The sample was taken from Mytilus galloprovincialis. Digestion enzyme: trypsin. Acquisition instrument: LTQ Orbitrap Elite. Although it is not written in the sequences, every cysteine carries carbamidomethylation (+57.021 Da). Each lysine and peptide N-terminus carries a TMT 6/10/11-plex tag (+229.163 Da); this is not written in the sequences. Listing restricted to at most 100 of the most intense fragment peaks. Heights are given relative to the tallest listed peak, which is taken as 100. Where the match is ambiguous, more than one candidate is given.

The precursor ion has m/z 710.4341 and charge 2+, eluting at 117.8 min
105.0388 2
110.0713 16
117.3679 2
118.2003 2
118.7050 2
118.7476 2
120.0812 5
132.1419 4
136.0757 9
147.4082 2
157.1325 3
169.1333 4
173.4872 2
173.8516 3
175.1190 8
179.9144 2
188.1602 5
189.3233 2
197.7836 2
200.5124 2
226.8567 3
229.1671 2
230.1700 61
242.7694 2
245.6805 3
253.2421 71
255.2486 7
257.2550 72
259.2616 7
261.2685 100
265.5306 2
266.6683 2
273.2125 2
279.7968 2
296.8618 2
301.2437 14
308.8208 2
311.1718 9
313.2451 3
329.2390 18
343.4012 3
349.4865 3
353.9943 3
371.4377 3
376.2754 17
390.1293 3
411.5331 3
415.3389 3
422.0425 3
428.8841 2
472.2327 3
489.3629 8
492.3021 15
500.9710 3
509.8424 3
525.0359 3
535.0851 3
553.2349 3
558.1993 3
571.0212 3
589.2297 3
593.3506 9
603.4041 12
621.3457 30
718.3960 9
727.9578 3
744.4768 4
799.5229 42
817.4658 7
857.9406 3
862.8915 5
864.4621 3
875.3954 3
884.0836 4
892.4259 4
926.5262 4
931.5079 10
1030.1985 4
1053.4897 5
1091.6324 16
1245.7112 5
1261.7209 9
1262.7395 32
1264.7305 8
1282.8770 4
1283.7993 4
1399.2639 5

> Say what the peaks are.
{"376.2754": "y1", "489.3629": "y2", "603.4041": "y3", "799.5229": "y5", "1091.6324": "y7", "329.2390": "b1", "492.3021": "b2", "621.3457": "b3", "718.3960": "b4", "817.4658": "b5", "931.5079": "b6", "301.2437": "a1", "593.3506": "a3", "311.1718": "int(PVN)", "136.0757": "immonium Y", "230.1700": "tag ion"}

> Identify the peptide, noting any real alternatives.
VYEPVNLK (confidence 0.99)

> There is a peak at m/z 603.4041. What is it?
m/z 603.4041 corresponds to y3, i.e. the last 3 residues (NLK), charge 1+.

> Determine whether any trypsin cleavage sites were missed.
None.

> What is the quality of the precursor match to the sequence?
Since the calculated m/z is 710.4342, the error works out to -0.2 ppm.

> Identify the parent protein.
Neutral cholesterol ester hydrolase 1 (MGAL_10B029108, A0A8B6DVU5), residues 138 to 145.